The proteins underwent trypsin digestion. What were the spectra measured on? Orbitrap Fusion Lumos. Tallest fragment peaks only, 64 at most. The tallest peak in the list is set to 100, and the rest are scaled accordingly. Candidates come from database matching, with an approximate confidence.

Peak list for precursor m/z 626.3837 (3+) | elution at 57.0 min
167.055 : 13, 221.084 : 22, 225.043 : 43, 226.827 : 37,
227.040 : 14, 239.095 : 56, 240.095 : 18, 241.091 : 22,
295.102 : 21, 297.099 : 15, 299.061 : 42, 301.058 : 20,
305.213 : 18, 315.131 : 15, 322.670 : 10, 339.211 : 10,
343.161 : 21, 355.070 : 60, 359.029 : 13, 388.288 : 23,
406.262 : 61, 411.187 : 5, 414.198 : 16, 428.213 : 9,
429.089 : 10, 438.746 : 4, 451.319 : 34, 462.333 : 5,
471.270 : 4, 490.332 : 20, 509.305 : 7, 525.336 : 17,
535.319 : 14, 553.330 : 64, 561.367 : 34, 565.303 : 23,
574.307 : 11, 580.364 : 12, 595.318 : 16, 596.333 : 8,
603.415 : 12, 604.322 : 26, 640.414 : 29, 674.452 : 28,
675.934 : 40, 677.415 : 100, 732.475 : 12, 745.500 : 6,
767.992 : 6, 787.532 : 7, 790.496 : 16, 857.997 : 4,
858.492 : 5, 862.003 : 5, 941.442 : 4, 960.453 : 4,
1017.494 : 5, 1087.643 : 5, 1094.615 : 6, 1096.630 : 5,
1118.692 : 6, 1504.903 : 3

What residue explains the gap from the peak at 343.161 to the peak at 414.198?
They sit 71.037 apart, and that matches alanine (A) (residue mass 71.037).

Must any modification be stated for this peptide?
Yes, list a TMTpro tag on K8 and a TMTpro tag on K12.

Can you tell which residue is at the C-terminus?
K = lysine.

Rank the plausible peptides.
VNEALAGK(tmtpro)LPEK(tmtpro)
Match confidence: 99%

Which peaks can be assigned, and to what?
305.213	cleaved tag
315.131	int(NEA)
339.211	y3²⁺
343.161	b3
414.198	b4
428.213	int(NEAL)
451.319	y1
535.319	b8-H2O²⁺
561.367	int(AGK(tmtpro))
580.364	y2
603.415	int(GK(tmtpro)L)
640.414	y6²⁺
674.452	int(LAGK(tmtpro))
675.934	y7²⁺
677.415	y3
732.475	y8²⁺
767.992	y9²⁺
790.496	y4
1087.643	b8